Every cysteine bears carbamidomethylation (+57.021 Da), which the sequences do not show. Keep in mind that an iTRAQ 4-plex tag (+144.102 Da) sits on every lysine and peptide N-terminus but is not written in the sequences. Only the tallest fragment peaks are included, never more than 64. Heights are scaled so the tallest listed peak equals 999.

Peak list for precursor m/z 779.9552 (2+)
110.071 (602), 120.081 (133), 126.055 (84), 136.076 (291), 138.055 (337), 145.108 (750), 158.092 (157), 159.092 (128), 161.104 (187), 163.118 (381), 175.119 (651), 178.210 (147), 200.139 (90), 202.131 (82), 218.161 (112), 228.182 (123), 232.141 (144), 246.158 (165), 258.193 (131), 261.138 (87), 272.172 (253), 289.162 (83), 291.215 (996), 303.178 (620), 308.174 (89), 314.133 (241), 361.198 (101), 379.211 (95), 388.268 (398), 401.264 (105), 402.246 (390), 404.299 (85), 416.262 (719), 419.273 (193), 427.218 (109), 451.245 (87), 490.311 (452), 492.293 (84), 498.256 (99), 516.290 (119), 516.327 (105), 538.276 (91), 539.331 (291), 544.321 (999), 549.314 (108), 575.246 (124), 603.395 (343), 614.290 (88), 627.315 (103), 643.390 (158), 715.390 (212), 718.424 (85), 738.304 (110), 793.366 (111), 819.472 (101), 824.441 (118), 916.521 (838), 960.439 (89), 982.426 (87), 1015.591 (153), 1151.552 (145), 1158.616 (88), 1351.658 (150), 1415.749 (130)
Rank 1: SAIQVPTDLAQK [very strong, 99%]
Mods: only the fixed ones; Backbone bonds with an ion: 11 of 11; From protein: Ras-related protein Rab-33B (Rab33b, O35963); Protein positions: 154-165; Protein's organism: Mus musculus; Residues the ladder does not order: none
Fragment annotation: 291.215 = y1 | 419.273 = y2 | 490.311 = y3 | 603.395 = y4 | 718.424 = y5 | 819.472 = y6 | 916.521 = y7 | 1015.591 = y8 | 232.141 = b1 | 303.178 = b2 | 416.262 = b3 | 544.321 = b4 | 643.390 = b5 | 401.264 = y2-H2O | 402.246 = y2-NH3 | 388.268 = a3 | 516.327 = a4 | 314.133 = int. PTD | 427.218 = int. PTDL | 498.256 = int. PTDLA | 145.108 = cleaved tag

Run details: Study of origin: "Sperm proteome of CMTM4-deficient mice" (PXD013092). The sample material stems from Mus musculus. Experimental condition: material: sperm; itraq mix: Cmtm4 knockout and wild type. Proteins were subjected to digestion with trypsin. The instrument was Q Exactive.